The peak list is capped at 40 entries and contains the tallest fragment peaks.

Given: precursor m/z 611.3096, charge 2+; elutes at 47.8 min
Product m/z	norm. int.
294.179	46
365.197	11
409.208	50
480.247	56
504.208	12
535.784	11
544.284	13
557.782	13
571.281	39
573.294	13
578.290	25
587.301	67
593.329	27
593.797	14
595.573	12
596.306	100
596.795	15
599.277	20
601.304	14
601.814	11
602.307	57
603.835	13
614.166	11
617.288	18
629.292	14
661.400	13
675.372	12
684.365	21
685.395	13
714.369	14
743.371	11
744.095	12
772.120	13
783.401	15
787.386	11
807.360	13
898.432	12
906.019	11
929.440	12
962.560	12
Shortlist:
  GSEGQLGIGEFK	0.90
Formula: C53H84N14O19
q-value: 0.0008
Protein: E3 ISG15--protein ligase Herc6 (Herc6, F2Z461)
Protein's organism: Mus musculus
Ions assigned: 294.18 (y(2)) | 480.25 (y(4)) | 593.33 (y(5)) | 602.31 (p-H2O^2+) | 629.29 (b(7))

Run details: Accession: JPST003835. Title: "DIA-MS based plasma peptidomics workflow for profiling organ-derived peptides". Species of origin: Mus musculus. Conditions of this sample: material: cerebellum; extract: endogenous peptide extract. Data were acquired on peptides that had not been treated with a protease. Note that the instrument was timsTOF HT.